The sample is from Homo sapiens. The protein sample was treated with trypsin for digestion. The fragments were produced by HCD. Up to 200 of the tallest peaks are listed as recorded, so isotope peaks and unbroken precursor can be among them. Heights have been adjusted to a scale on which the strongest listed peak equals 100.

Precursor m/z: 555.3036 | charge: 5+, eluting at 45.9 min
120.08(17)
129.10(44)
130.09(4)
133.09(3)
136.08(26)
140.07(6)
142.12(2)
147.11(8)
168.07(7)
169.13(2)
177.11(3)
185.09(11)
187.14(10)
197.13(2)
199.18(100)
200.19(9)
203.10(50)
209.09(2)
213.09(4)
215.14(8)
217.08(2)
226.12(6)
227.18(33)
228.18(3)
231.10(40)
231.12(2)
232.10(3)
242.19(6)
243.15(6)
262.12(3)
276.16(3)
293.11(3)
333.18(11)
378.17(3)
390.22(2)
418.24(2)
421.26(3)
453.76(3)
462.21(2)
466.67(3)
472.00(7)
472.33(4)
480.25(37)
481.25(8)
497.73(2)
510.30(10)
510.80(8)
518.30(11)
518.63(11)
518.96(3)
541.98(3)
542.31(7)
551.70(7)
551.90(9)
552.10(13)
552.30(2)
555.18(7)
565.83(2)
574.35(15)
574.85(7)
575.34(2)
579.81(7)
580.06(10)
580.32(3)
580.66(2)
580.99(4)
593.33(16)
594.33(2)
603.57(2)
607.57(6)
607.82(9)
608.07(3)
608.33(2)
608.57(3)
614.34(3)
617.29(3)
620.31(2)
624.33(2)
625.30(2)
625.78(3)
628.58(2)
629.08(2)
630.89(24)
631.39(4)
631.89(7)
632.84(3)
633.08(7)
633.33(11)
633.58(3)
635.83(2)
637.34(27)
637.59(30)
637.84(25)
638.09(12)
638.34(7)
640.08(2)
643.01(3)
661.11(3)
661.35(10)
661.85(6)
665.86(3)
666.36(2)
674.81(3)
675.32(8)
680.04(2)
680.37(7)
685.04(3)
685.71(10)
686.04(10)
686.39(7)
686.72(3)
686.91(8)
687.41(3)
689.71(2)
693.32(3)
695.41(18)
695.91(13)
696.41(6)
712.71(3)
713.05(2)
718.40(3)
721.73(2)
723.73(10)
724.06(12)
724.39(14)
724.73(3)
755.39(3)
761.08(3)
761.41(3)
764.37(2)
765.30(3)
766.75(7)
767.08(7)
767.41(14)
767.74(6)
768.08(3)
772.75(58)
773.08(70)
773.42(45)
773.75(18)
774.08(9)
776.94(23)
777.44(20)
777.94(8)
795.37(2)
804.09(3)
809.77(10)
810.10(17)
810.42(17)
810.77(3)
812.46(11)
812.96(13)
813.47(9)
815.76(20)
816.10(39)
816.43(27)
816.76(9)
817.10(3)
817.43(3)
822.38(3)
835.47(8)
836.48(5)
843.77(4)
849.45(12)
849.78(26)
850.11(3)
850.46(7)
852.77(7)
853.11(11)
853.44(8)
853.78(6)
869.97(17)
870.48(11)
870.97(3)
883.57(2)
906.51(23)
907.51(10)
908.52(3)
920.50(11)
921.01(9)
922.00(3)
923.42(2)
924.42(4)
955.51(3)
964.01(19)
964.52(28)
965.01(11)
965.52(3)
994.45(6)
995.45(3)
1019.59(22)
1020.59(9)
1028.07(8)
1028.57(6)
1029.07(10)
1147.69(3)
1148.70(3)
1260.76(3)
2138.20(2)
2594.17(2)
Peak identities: Imm-F at 120.08; y(1)-H2O at 129.10; y(1)-NH3 at 130.09; Imm-Y at 136.08; y(1) at 147.11; internal-LT-CO at 187.14; internal-LT-H2O at 197.13; a(2) at 199.18; a(2) isotope at 200.19; internal-TE-CO at 203.10; internal-TE-H2O at 213.09; internal-LT at 215.14; internal-TD at 217.08; b(2) at 227.18; b(2) isotope at 228.18; internal-TE at 231.10; internal-TE isotope at 232.10; internal-LK at 242.19; internal-NK at 243.15; internal-FN at 262.12; y(2) at 276.16; internal-YE at 293.11; y(3) at 333.18; internal-TEF at 378.17; internal-FNK at 390.22; y(7)^2 at 418.24; y(8)^2 at 453.76; y(4) at 480.25; y(4) isotope at 481.25; y(9)^2 at 510.30; y(9)^2 isotope at 510.80; y(13)^3 at 518.30; y(13)^3 isotope at 518.63; y(13)^3 2nd isotope at 518.96; y(14)^3 at 541.98; parent-H2O^5 at 551.70; parent-NH3^5 at 551.90; parent-NH3^5 isotope at 552.10; parent-NH3^5 2nd isotope at 552.30; y(10)-NH3^2 at 565.83; y(10)^2 at 574.35; y(10)^2 isotope at 574.85; y(5) at 593.33; y(5) isotope at 594.33; y(11)^2 at 630.89; y(11)^2 isotope at 631.39; y(17)^3 at 643.01; y(18)^3 at 685.71; y(18)^3 isotope at 686.04; y(12)^2 at 695.41; y(12)^2 isotope at 695.91; y(12)^2 2nd isotope at 696.41; y(19)^3 at 723.73; y(19)^3 isotope at 724.06; y(19)^3 2nd isotope at 724.39; y(19)^3 3rd isotope at 724.73; y(20)^3 at 772.75; y(20)^3 isotope at 773.08; y(20)^3 2nd isotope at 773.42; y(20)^3 3rd isotope at 773.75; y(13)^2 at 776.94; y(13)^2 isotope at 777.44; y(13)^2 2nd isotope at 777.94; y(14)^2 at 812.46; y(14)^2 isotope at 812.96; y(14)^2 2nd isotope at 813.47; y(21)^3 at 815.76; y(21)^3 isotope at 816.10; y(21)^3 2nd isotope at 816.43; y(21)^3 3rd isotope at 816.76; y(7) at 835.47; y(7) isotope at 836.48; y(22)^3 at 849.45; y(22)^3 isotope at 849.78; y(22)^3 2nd isotope at 850.11; y(15)^2 at 869.97; y(15)^2 isotope at 870.48; y(15)^2 2nd isotope at 870.97; y(8) at 906.51; y(8) isotope at 907.51; y(8) 2nd isotope at 908.52; y(16)^2 at 920.50; y(16)^2 isotope at 921.01; y(17)-NH3^2 at 955.51; y(17)^2 at 964.01; y(17)^2 isotope at 964.52; y(17)^2 2nd isotope at 965.01; y(17)^2 3rd isotope at 965.52; y(9) at 1019.59; y(9) isotope at 1020.59; y(18)^2 at 1028.07; y(18)^2 isotope at 1028.57; y(18)^2 2nd isotope at 1029.07; y(10) at 1147.69; y(10) isotope at 1148.70; y(11) at 1260.76
Possible sequences:
- LLTEFNKSTDAYELKIANKLFGEK	very strong, 99%
Modified residues: none
Elemental formula: C127H202N30O39
Calculated mass: 2771.4745 Da
Error: +2.5 ppm
Intensity explained: 70%